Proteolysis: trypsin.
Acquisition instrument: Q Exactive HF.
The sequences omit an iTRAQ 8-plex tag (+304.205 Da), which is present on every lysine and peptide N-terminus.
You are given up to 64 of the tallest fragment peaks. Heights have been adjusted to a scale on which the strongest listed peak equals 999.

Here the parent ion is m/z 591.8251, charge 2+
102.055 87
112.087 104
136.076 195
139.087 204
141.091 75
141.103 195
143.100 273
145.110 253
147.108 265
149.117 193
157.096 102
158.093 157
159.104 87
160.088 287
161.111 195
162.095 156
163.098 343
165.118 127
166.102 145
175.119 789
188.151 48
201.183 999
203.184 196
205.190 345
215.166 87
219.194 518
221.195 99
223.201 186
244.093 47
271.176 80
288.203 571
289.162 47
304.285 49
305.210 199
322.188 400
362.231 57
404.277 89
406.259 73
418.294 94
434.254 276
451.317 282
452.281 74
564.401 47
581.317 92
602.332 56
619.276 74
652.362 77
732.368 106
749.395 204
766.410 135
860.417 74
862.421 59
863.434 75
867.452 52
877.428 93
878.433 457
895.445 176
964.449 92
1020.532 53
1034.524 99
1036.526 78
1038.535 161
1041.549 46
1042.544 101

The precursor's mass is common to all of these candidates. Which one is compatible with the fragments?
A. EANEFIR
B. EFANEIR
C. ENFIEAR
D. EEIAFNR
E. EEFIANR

B, namely EFANEIR. Totals of matched b and y ions: 5 for A, 9 for B, 3 for C, 4 for D and 4 for E.

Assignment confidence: very strong
Assignments:
  175.119 y(1)
  288.203 y(2)
  602.332 y(5)
  749.395 y(6)
  434.254 b(1)
  581.317 b(2)
  652.362 b(3)
  766.410 b(4)
  895.445 b(5)
  158.093 y(1)-NH3
  271.176 y(2)-NH3
  732.368 y(6)-NH3
  877.428 b(5)-H2O
  406.259 a(1)
  867.452 a(5)
  102.055 Imm-E
  112.087 Imm-R-NH3
  305.210 tag ion